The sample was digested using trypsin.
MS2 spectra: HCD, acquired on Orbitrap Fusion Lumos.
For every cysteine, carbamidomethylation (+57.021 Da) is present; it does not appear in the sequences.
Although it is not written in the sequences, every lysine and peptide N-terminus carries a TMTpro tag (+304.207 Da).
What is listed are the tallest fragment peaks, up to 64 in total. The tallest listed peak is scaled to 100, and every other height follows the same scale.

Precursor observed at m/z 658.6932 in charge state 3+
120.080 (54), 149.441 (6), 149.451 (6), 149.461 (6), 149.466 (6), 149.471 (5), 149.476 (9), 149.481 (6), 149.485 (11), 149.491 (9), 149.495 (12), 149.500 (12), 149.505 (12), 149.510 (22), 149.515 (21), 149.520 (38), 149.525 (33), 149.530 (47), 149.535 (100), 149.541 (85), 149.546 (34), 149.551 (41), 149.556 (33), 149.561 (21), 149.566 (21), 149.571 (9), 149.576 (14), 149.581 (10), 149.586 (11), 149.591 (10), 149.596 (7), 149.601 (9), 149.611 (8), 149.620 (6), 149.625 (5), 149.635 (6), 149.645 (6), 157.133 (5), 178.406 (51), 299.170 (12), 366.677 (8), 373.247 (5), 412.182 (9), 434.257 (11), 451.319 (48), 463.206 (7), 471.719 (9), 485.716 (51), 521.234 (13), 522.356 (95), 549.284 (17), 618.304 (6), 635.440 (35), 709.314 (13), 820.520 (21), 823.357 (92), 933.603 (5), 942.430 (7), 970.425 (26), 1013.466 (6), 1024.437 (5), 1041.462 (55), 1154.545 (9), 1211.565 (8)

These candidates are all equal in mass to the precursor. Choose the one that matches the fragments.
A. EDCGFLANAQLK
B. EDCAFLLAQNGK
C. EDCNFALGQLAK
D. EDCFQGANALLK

C

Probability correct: 99%
Matched peaks:
y2 522.356
b4 823.357
b6 1041.462
F immonium 120.080
y1 451.319
y3 635.440
b5 970.425
y5 820.520
b2 549.284
b3 709.314
int LGQ 299.170
b1 434.257
b7 1154.545
b8 1211.565
a5 942.430
a6 1013.466
b6-17 1024.437
y6 933.603